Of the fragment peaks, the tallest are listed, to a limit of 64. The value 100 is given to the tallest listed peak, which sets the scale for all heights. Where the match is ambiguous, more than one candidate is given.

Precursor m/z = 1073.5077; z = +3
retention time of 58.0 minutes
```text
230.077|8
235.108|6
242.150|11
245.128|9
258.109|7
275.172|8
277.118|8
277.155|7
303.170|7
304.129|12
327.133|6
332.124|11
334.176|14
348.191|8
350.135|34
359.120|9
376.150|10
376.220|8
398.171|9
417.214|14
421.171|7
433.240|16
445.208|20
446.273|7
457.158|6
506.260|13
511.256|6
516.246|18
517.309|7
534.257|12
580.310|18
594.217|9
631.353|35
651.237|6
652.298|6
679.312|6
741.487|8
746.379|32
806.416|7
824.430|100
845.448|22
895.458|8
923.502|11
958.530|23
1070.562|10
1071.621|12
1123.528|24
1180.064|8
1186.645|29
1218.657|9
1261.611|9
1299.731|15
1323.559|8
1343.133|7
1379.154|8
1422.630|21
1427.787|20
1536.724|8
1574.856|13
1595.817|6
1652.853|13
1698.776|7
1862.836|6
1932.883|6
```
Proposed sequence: EGYLAYYLPDEDHGPQNSVFVPFFGTQK, 99%
Molecular formula: C151H208N34O45
Precursor error: -0.6 ppm
Share of listed intensity explained: 54%
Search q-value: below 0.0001
Protein match: Lipid A biosynthesis acyltransferase (lpxM, B6EIJ0)
Position in protein: 200-227
Organism: Aliivibrio salmonicida
Ion assignments: 235.108 [internal AY], 245.128 [internal PF], 275.172 [y2], 277.155 [internal YL], 327.133 [internal YY], 332.124 [b3-H2O], 334.176 [internal GYL], 348.191 [internal YLA], 350.135 [b3], 376.220 [y3], 398.171 [internal AYY], 433.240 [y4], 445.208 [b4-H2O], 457.158 [internal PDED], 506.260 [a5], 511.256 [internal YLAY], 516.246 [b5-H2O], 534.257 [b5], 580.310 [y5], 594.217 [internal PDEDH], 651.237 [internal PDEDHG], 679.312 [b6-H2O], 806.416 [y7-H2O], 824.430 [y7], 895.458 [y16(2+)], 923.502 [y8], 1070.562 [y9], 1123.528 [y20(2+)], 1180.064 [y21(2+)], 1261.611 [y22(2+)], 1343.133 [y23(2+)], 1536.724 [b27(2+)], 1595.817 [y14], 1652.853 [y15]

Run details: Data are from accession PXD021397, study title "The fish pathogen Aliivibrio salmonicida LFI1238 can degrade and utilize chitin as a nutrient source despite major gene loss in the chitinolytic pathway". Source species: Aliivibrio salmonicida LFI1238. Recorded for this sample: strain: LFI1238; medium: minimal medium with 1% beta-chitin as sole carbon source; time: mid-exponential phase. enzyme=trypsin. Instrument = Q Exactive; fragmentation = HCD.